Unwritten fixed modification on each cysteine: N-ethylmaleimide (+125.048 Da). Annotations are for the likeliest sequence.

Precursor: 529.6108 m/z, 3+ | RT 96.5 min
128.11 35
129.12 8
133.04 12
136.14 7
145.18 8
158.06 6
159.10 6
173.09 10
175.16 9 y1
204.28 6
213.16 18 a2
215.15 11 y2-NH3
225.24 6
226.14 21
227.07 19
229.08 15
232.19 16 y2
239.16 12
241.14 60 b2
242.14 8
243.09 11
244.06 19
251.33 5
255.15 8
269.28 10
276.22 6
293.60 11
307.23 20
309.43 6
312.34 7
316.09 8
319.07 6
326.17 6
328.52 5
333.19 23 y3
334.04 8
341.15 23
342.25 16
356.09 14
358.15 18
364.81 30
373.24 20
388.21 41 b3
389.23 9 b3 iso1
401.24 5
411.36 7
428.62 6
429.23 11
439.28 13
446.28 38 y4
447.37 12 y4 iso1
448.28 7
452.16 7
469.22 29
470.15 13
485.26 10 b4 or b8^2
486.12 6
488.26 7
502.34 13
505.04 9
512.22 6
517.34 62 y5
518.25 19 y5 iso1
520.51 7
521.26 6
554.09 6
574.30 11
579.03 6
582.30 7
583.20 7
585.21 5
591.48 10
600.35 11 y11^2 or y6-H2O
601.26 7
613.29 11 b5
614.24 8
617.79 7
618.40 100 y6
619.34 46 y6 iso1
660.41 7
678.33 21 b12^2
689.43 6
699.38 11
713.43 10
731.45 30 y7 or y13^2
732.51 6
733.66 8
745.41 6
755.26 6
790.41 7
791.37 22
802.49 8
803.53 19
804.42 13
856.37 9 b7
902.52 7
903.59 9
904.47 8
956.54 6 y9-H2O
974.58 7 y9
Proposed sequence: [+26.0157]-VDFPQDQLTALTGR
Confidence: 90%
Mods: an acetaldehyde adduct on the N-terminus | Monoisotopic mass: 1585.8100 Da | Mass error: +0.3 ppm | Intensity explained: 41% | Protein match: Malate dehydrogenase, mitochondrial (MDH2, P40926) | Location: 216-229 | Neutral mass: 1585.811 Da | Residues whose order the peaks leave open: V1-D2, P4-Q5, D6-Q7

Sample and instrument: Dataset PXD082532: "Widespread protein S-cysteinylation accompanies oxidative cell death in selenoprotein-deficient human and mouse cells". The study's record names Homo sapiens and Mus musculus. Experimental condition: extract: in-gel tryptic digest. Digestion was done with trypsin. These are HCD spectra acquired on Orbitrap Fusion Lumos. The fragment scans are low resolution (about ±0.5 m/z).